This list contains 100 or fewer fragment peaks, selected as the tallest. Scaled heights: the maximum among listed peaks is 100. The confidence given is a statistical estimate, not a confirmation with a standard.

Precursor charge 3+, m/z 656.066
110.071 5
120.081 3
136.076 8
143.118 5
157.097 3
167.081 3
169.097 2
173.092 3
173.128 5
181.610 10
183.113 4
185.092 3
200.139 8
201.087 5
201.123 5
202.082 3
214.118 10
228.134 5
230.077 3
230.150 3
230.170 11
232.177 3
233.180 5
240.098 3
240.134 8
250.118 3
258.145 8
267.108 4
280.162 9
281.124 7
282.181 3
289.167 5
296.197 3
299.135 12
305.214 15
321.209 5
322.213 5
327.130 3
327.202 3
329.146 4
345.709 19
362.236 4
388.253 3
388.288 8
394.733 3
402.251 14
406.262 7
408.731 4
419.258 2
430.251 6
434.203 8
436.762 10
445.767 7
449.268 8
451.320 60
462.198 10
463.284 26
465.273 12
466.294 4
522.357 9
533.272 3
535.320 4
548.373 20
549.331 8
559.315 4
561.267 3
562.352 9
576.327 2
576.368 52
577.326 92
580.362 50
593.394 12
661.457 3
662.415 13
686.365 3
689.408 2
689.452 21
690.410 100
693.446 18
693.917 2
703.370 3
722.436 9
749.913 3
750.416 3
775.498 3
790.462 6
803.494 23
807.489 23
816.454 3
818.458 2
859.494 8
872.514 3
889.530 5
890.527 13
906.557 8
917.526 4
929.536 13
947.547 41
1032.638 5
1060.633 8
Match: [TMTpro]-GSQIISGIVNLEK[TMTpro] - firm
Modifications: a TMTpro tag on the N-terminus and a TMTpro tag on K13
Formula: C75[13C]14H154N18[15N]4O26
Cleavages seen: 12 of 12
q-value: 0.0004
Protein: DNA mismatch repair protein Msh3 (MSH3, P20585)
Position in protein: 485-497
Species: Homo sapiens
Measured neutral mass: 1965.176 Da
Ion assignments: 451.320 is y1, 580.362 is y2, 693.446 is y3, 807.489 is y4, 906.557 is y5, 362.236 is b1, 449.268 is b2, 577.326 is b3, 690.410 is b4, 803.494 is b5, 890.527 is b6, 947.547 is b7, 1060.633 is b8, 562.352 is y2-H2O, 790.462 is y4-NH3, 889.530 is y5-NH3, 559.315 is b3-H2O, 872.514 is b6-H2O, 929.536 is b7-H2O, 549.331 is a3, 662.415 is a4, 775.498 is a5, 1032.638 is a8, 173.128 is internal IS-CO, 183.113 is internal IS-H2O, 200.139 is internal NL-CO, 201.123 is internal IS, 214.118 is internal VN, 228.134 is internal NL, 240.134 is internal ISG-H2O, 258.145 is internal ISG, 327.202 is internal IVN, 305.214 is tag ion

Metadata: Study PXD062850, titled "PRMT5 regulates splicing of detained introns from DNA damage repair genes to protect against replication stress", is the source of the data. Taxonomy: Homo sapiens. Recorded for this sample: material: Merkel cell carcinoma cells. The proteins were cleaved with trypsin. Note that the data were acquired on Orbitrap Eclipse with HCD fragmentation.